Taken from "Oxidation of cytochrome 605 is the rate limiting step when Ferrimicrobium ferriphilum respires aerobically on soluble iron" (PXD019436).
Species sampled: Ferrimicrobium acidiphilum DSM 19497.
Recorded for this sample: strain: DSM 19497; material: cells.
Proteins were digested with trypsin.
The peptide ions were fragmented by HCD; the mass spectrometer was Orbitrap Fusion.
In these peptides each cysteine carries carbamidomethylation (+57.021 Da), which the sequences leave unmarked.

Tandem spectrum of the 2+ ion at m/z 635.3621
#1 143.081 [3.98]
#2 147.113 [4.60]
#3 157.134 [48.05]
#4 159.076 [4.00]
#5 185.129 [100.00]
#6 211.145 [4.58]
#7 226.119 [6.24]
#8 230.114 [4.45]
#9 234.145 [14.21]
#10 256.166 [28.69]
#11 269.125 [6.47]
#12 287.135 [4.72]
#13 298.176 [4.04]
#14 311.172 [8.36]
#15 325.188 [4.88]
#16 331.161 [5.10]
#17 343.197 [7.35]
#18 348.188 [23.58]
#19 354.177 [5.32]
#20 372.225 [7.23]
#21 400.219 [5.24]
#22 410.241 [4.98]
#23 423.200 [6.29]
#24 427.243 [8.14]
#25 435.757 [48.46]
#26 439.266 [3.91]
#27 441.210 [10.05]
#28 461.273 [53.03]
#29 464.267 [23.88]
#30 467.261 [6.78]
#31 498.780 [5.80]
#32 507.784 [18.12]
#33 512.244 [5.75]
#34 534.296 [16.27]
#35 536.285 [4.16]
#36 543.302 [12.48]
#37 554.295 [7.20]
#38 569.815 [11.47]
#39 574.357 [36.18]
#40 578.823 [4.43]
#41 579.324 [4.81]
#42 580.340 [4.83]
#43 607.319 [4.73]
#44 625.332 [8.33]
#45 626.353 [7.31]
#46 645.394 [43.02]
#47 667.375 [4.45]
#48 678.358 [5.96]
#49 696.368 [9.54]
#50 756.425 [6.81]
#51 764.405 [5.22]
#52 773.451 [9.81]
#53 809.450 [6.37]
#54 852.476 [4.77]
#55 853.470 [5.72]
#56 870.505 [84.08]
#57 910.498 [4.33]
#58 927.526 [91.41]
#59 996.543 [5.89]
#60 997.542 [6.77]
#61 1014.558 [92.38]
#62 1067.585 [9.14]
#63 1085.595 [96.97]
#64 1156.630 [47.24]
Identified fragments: y1 (147.113), y2 (234.145), y3 (348.188), y4 (461.273), y5 (574.357), y6 (645.394), y7 (773.451), y8 (870.505), y8^2 (435.757), y9 (927.526), y9^2 (464.267), y10 (1014.558), y10^2 (507.784), y11 (1085.595), y11^2 (543.302), y12 (1156.630), y12^2 (578.823), b2 (185.129), b3 (256.166), b4 (343.197), b5 (400.219), b7 (625.332), b8 (696.368), b9 (809.450), y3-NH3 (331.161), y7-NH3 (756.425), y8-NH3^2 (427.243), y9-NH3 (910.498), y10-H2O (996.543), y10-H2O^2 (498.780), y11-H2O (1067.585), y11-H2O^2 (534.296), y12-H2O^2 (569.815), b4-H2O (325.188), b7-H2O (607.319), b8-H2O (678.358), a2 (157.134), a5 (372.225), parent-H2O^2 (626.353), internal-AA (143.081), internal-AS (159.076), internal-PQ (226.119), internal-AAS (230.114), internal-AASG (287.135), internal-GPQA (354.177), internal-PQAI (410.241), y12^2 isotope (579.324), y10-H2O isotope (997.542)
First choice: IAASGPQAILNSK, high, 99%
Modifications: none
Chemical formula: C55H96N16O18
Calculated mass: 1268.7089 Da
Error: +0.6 ppm
Bond coverage: 12 of 12
Protein's organism: Ferrimicrobium acidiphilum
Precursor neutral mass: 1268.710 Da